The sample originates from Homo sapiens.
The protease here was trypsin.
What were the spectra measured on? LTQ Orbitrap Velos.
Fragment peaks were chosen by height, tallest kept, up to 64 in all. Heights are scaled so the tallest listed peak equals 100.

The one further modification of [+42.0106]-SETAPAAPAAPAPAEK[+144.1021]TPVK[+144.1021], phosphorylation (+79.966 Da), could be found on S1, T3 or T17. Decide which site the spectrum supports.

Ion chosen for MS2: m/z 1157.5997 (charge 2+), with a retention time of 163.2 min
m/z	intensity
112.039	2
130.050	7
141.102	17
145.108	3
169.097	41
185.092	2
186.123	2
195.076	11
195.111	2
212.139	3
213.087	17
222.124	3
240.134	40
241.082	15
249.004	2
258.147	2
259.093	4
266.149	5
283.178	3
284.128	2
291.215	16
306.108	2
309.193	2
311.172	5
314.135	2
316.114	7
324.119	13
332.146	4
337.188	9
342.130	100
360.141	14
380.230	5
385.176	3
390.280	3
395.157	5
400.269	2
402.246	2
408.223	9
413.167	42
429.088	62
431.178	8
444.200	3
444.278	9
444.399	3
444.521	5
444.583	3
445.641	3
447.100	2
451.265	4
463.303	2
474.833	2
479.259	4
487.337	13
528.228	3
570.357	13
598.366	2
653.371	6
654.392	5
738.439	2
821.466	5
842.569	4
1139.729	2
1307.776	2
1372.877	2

T17 is the site: [+42.0106]-SETAPAAPAAPAPAEK[+144.1021]T[+79.9663]PVK[+144.1021]. T17 accounts for b3 at 360.141, b4 at 431.178 and b5 at 528.228, which T3 cannot do. What is seen for b1 at 130.050, b3 at 360.141 and b4 at 431.178 fits T17 and does not fit S1.

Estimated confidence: 0.99
Annotation: [(291.215, "y1"), (390.280, "y2"), (487.337, "y3"), (130.050, "b1"), (259.093, "b2"), (360.141, "b3"), (431.178, "b4"), (528.228, "b5"), (842.569, "y5-H3PO4"), (241.082, "b2-H2O"), (342.130, "b3-H2O"), (413.167, "b4-H2O"), (332.146, "a3"), (141.102, "internal AP-CO"), (169.097, "internal AP"), (240.134, "internal APA"), (266.149, "internal PAP"), (311.172, "internal APAA"), (337.188, "internal PAAP"), (402.246, "internal EK[+144.1021]"), (408.223, "internal PAAPA"), (479.259, "internal PAAPAA"), (145.108, "whole tag")]